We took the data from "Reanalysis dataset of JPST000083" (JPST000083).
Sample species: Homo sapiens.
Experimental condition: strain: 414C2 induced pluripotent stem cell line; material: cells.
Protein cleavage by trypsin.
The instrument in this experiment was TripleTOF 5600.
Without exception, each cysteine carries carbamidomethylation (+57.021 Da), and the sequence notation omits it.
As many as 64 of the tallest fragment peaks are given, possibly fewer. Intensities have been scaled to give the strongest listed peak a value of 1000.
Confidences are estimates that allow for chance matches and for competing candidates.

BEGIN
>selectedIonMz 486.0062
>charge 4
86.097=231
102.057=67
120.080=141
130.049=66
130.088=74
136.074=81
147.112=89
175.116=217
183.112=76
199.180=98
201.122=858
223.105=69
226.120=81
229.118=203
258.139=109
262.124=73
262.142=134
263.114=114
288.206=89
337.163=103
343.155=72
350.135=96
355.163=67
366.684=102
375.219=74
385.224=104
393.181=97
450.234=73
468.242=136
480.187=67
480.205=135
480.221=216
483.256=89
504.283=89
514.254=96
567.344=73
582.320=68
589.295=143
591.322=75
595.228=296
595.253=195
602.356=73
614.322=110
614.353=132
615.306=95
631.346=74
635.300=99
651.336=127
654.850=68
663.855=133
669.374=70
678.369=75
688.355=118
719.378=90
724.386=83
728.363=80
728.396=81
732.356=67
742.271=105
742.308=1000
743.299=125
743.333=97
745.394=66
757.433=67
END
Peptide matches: {"EAATLEVERPLPMEVEK": "strong, 90%"}
PTMs: none
Calculated monoisotopic mass: 1939.9925 Da
Mass error: +1.7 ppm
From protein: Hepatoma-derived growth factor (HDGF, P51858)
Species: Homo sapiens
Precursor neutral mass: 1939.996 Da
Residues the ladder does not order: E1-E6, E8-L11, V15-E16
What each peak is:
  86.097 imm(L/I)
  468.242 b5-H2O
  663.855 y11++
  614.322 y10++
  366.684 y6++
  635.300 y5
  615.306 b6
  719.378 b13++
  147.112 y1
  130.088 y1-NH3
  375.219 y3
  654.850 y11-H2O++
  102.057 a1
  355.163 b4-H2O
  732.356 y6